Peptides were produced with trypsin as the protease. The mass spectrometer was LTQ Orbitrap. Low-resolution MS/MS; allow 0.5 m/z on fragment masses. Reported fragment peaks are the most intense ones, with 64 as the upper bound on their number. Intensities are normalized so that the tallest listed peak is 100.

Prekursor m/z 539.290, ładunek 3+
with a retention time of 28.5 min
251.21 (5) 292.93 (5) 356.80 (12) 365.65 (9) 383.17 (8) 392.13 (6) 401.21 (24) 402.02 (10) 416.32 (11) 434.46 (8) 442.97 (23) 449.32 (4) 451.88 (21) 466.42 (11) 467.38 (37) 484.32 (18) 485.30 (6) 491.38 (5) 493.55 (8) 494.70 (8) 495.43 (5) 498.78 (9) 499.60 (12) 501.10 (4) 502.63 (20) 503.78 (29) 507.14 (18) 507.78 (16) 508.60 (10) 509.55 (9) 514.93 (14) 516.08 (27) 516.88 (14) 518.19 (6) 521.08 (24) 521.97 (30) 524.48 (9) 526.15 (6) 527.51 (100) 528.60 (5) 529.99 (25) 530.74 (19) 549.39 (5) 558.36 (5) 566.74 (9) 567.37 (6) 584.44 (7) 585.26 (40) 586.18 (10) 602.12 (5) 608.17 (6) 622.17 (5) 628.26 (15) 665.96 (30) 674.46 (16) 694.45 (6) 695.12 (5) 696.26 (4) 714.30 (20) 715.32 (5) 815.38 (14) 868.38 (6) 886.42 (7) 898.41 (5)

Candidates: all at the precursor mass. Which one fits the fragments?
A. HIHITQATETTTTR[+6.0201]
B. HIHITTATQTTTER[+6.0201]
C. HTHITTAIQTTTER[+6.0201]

Answer: A
The matched b and y ions number 17 for A, 6 for B and 1 for C.

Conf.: 99%
Fragment annotation: 365.65 = b6^2, 383.17 = y3, 401.21 = b7^2, 451.88 = b8^2, 484.32 = y4, 485.30 = y4 isotope, 516.08 = b9^2, 566.74 = b10^2, 585.26 = y5, 586.18 = y5 isotope, 714.30 = y6, 715.32 = y6 isotope, 815.38 = y7, 886.42 = y8